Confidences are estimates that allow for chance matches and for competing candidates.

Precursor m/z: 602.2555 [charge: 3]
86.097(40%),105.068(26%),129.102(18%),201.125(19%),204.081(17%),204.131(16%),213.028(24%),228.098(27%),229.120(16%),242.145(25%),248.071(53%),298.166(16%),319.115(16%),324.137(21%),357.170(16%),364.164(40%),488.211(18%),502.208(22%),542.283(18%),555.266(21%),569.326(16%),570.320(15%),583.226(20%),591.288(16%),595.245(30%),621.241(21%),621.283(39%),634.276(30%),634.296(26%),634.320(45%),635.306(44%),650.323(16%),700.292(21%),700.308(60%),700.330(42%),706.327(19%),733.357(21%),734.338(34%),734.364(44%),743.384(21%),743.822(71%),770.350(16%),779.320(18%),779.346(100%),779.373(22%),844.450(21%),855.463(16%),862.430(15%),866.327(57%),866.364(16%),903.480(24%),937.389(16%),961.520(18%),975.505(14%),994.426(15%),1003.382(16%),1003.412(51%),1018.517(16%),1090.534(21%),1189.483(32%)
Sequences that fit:
#1 SC(+57.02)ASPLWHC(+57.02)DQVC(+57.02)GK, probability 99%
Formula: C74H113N23O24S3
Monoisotopic mass: 1803.7491 Da
Explained intensity: 37%
Backbone bonds with an ion: 10 of 14
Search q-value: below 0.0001
Source protein: NF-X1-type zinc finger protein NFXL1 (NFXL1, Q6ZNB6)
Protein positions: 353-367
Taxon: Homo sapiens
Fragment matches: 204.13 = y(2), 364.16 = y(3), 591.29 = y(5), 706.33 = y(6), 866.36 = y(7), 1003.41 = y(8), 502.21 = y(8)^2, 1189.48 = y(9), 595.25 = y(9)^2, 700.31 = y(11)^2, 743.82 = y(12)^2, 779.35 = y(13)^2, 248.07 = b(2), 129.10 = y(1)-18, 770.35 = y(13)-18^2, 86.10 = imm. L/I

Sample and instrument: Sampled organism(s): Homo sapiens. Sample details: material: induced pluripotent stem cells; strain: 32R1-P32. The proteins were cleaved with trypsin. Source instrument: TripleTOF 5600.